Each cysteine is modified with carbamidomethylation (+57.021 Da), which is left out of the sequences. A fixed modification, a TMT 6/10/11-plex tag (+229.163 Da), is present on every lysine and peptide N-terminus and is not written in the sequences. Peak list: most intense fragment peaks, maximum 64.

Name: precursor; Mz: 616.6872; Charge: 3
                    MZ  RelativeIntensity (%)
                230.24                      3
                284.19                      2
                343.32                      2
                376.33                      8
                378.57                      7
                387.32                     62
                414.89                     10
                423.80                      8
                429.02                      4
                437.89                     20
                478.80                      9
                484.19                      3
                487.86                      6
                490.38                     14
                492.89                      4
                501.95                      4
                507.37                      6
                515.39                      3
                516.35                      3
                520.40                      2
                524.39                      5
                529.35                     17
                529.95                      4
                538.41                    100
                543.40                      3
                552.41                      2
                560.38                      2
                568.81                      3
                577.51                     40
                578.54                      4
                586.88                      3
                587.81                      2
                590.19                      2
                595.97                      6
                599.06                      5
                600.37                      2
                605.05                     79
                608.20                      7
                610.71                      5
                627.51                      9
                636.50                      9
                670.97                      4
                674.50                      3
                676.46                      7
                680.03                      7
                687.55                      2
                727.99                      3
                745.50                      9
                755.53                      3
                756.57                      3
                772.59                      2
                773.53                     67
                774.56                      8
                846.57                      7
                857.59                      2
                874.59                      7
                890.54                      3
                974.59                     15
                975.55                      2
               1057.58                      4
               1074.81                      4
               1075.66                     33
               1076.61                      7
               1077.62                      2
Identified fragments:
376.33	y1 +K
490.38	y2 +N
577.51	y3 +S
676.46	y4 +V
773.53	y5 +P
387.32	y5++
874.59	y6 +T
437.89	y6++
501.95	y7++ +Q
552.41	y8++ +T
343.32	b1 +L
674.50	b4 +TTE
745.50	b5 +A
846.57	b6 +T
423.80	b6++
974.59	b7 +Q
487.86	b7++
1075.66	b8 +T
538.41	b8++
586.88	b9++ +P
636.50	b10++ +V
680.03	b11++ +S
755.53	y5-H2O
414.89	b6-H2O++
478.80	b7-H2O++
1057.58	b8-H2O
529.35	b8-H2O++
627.51	b10-H2O++
670.97	b11-H2O++
727.99	b12-H2O++
578.54	y3 isotope
774.56	y5 isotope
975.55	b7 isotope
1076.61	b8 isotope
Peptide candidates:
#1 LTTEATQTPVSNK	99%
Mods: only the fixed ones | Precursor mass error: -0.4 ppm | Explained intensity: 74% | Bond coverage: 10 of 12 | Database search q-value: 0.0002 | Species: Homo sapiens | Stretches of unproven order: T2-E4

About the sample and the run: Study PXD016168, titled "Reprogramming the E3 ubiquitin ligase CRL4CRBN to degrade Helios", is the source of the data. The analysed material came from Homo sapiens. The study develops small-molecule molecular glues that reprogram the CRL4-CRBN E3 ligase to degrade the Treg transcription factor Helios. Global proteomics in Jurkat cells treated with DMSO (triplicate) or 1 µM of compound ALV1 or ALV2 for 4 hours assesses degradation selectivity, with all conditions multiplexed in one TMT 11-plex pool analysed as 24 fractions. Sample conditions: run type: fraction series; strain: Jurkat; material: cells; health: T-cell acute lymphoblastic leukemia cell line; time: 4 hours; tmt channels: vehicle (DMSO) x3, ALV1 1 µM, ALV2 1 µM; fraction: 24. Digestion enzyme: trypsin. The fragmentation method was CID, and the measurements were made on Orbitrap Fusion Lumos. Fragment m/z values are accurate only to about 0.5.